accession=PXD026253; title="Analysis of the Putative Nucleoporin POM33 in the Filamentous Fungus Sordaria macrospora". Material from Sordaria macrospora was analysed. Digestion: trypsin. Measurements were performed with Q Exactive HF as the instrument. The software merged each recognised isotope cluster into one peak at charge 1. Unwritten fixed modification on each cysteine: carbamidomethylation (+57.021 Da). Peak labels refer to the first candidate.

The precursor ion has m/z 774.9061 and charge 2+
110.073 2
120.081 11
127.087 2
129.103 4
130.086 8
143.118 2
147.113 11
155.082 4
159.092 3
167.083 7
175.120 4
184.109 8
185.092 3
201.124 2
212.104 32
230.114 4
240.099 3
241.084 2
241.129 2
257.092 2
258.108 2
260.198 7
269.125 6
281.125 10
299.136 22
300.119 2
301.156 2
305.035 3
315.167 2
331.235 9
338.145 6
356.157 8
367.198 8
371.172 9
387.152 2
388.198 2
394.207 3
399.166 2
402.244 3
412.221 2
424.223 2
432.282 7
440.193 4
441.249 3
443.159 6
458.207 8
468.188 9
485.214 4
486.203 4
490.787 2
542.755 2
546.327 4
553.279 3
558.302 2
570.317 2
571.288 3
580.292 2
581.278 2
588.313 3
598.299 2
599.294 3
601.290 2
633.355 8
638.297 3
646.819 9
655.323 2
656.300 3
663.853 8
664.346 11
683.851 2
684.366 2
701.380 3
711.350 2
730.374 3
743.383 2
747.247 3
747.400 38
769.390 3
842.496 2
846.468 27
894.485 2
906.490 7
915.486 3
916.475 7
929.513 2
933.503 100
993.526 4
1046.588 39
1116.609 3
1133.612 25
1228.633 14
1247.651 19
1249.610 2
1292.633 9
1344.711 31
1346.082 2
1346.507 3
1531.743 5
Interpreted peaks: y1 +K at 147.113, y2 +L at 260.198, y3 +A at 331.235, y4 +T at 432.282, y5 +N at 546.327, y6 +S at 633.355, y7 +N at 747.400, y8 +V at 846.468, y9 +S at 933.503, y10 +L at 1046.588, y11 +S at 1133.612, y12 +N at 1247.651, y13 +P at 1344.711, y14^2+ +G at 701.380, y1-H2O at 129.103, y1-NH3 at 130.086, y7-NH3 at 730.374, y9-H2O at 915.486, y9-NH3 at 916.475, y11-H2O^2+ at 558.302, y13-H2O^2+ at 663.853, y13-NH3^2+ at 664.346, b4-NH3 at 399.166, b5-H2O at 485.214, b5-NH3 at 486.203, b6-H2O at 598.299, internal GP-CO at 127.087, internal GP at 155.082, internal PN-CO at 184.109, internal SL at 201.124, internal PN at 212.104, internal GPN at 269.125, internal PNS-H2O at 281.125, internal PNS at 299.136, internal NSL at 315.167, internal GPNS at 356.157, internal PNSL at 412.221, F immonium at 120.081
Likeliest peptide: FGPNSLSVNSNTALK
Estimated confidence: very high, 99%
Next best: none found
Formula: C67H109N19O23
Calculated mass: 1547.7944 Da
Matched intensity: 69%
Protein: Uncharacterized protein (SMACR_05894, A0A8S8ZXQ6)
Observed mass: 1547.798 Da